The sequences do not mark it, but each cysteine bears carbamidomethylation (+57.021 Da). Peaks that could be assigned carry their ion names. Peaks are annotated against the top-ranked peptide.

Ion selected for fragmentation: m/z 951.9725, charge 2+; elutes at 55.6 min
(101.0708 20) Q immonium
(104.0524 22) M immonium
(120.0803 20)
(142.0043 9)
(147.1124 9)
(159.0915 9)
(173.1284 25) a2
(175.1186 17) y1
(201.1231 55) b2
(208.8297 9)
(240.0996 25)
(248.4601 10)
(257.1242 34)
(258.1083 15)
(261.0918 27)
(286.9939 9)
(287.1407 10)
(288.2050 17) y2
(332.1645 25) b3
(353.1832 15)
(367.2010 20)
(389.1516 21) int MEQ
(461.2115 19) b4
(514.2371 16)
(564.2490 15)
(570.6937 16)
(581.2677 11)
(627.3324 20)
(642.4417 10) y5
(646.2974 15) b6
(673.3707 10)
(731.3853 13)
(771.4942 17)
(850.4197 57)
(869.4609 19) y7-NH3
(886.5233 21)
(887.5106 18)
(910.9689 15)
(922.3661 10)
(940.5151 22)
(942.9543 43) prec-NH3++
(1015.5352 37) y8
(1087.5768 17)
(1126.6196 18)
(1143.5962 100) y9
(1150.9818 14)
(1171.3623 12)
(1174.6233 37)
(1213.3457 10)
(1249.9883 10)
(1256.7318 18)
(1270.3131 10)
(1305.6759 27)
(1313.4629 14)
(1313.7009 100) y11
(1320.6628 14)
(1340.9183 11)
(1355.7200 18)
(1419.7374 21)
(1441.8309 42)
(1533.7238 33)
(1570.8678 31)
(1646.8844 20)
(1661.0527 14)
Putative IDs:
1. SLMEQGIQEDEQLLLR selected as M+1 | about even
2. SLMEQ(+0.98)GIQEDEQLLLR | about even
The 1 Da shift has two readings: isotope or deamidation.
Measured neutral mass: 1901.930 Da (M+1 peak)

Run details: Material from Homo sapiens was analysed. The peptides come from proteins digested with trypsin. How were the ions fragmented? By HCD.